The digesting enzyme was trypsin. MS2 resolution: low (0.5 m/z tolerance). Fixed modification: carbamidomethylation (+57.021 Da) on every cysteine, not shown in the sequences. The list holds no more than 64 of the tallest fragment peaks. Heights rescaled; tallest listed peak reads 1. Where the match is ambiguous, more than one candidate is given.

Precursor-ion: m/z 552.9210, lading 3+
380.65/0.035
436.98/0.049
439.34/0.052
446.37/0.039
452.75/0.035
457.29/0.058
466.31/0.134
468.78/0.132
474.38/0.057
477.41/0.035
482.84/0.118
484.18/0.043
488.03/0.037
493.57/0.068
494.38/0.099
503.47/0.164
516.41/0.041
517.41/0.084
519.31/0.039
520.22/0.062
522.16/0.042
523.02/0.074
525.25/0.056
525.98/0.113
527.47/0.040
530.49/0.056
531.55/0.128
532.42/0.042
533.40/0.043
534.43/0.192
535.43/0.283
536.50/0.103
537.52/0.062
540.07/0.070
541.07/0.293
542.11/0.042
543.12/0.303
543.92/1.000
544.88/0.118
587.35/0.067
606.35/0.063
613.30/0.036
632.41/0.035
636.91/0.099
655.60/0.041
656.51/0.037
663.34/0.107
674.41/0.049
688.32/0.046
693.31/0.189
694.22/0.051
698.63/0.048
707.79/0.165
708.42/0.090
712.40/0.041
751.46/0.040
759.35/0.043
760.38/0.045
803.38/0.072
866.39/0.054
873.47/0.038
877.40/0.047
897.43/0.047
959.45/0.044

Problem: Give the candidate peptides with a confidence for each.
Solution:
  NKLQEM[Oxidation]GFSENESK, 99%

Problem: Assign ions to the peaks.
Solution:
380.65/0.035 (none)
436.98/0.049 (none)
439.34/0.052 (none)
446.37/0.039 (none)
452.75/0.035 (none)
457.29/0.058 (none)
466.31/0.134 (b_4-H2O)
468.78/0.132 (none)
474.38/0.057 (none)
477.41/0.035 (none)
482.84/0.118 (b_8^2)
484.18/0.043 (b_4)
488.03/0.037 (none)
493.57/0.068 (none)
494.38/0.099 (none)
503.47/0.164 (none)
516.41/0.041 (none)
517.41/0.084 (b_9-H2O^2)
519.31/0.039 (none)
520.22/0.062 (none)
522.16/0.042 (none)
523.02/0.074 (none)
525.25/0.056 (none)
525.98/0.113 (none)
527.47/0.040 (none)
530.49/0.056 (none)
531.55/0.128 (none)
532.42/0.042 (none)
533.40/0.043 (none)
534.43/0.192 (none)
535.43/0.283 (none)
536.50/0.103 (none)
537.52/0.062 (none)
540.07/0.070 (none)
541.07/0.293 (none)
542.11/0.042 (none)
543.12/0.303 (none)
543.92/1.000 (none)
544.88/0.118 (none)
587.35/0.067 (none)
606.35/0.063 (y_5)
613.30/0.036 (b_5)
632.41/0.035 (none)
636.91/0.099 (none)
655.60/0.041 (none)
656.51/0.037 (none)
663.34/0.107 (none)
674.41/0.049 (none)
688.32/0.046 (none)
693.31/0.189 (y_6)
694.22/0.051 (y_6 M+1)
698.63/0.048 (none)
707.79/0.165 (y_12^2)
708.42/0.090 (none)
712.40/0.041 (none)
751.46/0.040 (none)
759.35/0.043 (none)
760.38/0.045 (b_6)
803.38/0.072 (none)
866.39/0.054 (none)
873.47/0.038 (none)
877.40/0.047 (none)
897.43/0.047 (y_8)
959.45/0.044 (none)

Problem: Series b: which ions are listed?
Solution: b4, b5, b6 and b8.

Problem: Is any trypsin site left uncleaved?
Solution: It contains 1, located after K2.

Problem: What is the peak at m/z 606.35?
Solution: m/z 606.35 is assigned as y_5, that is, the last 5 residues (ENESK), charge 1+.

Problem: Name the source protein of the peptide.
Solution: Septin (CGI_10022558, K1QND2), residues 364 to 377; it is shared, with other genes numbering 1.